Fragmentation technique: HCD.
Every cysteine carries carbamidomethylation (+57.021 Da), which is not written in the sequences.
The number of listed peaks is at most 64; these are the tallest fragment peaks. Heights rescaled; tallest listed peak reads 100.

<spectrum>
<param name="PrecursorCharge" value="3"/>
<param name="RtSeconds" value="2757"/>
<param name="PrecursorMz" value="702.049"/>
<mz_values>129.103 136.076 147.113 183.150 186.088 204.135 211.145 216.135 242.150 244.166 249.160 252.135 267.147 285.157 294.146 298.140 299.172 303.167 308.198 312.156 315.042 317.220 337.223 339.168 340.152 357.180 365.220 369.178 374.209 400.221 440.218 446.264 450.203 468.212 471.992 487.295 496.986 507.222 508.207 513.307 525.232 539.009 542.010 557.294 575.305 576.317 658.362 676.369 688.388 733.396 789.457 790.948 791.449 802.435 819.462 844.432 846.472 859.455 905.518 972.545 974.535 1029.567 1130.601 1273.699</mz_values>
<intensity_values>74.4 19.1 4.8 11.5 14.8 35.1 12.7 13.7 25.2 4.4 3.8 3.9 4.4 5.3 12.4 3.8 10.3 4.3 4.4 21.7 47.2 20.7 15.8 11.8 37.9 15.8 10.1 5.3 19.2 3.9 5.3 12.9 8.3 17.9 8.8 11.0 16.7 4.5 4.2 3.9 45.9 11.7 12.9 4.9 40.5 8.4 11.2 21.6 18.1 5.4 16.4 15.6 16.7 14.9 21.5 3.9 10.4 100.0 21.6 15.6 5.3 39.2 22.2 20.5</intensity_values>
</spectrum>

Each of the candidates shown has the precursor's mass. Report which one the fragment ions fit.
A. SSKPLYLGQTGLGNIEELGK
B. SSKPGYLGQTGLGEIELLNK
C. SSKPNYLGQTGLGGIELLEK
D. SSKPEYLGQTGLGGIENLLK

It is A, SSKPLYLGQTGLGNIEELGK.

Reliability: high, 99%
Annotated peaks: y1 +K at 147.113, y2 +G at 204.135, y3 +L at 317.220, y4 +E at 446.264, y5 +E at 575.305, y6 +I at 688.388, y7 +N at 802.435, y8 +G at 859.455, y9 +L at 972.545, y10 +G at 1029.567, y11 +T at 1130.601, b3 +SSK at 303.167, b4 +P at 400.221, b5 +L at 513.307, b6 +Y at 676.369, b7 +L at 789.457, b8 +G at 846.472, b9 +Q at 974.535, y1-H2O at 129.103, y5-H2O at 557.294, b3-H2O at 285.157, b6-H2O at 658.362, PL-CO internal at 183.150, GQ internal at 186.088, PL internal at 211.145, SK internal at 216.135, LGQ internal at 299.172, NIE-H2O internal at 339.168, NIE internal at 357.180, PLY internal at 374.209, PLYL internal at 487.295, imm(Y) at 136.076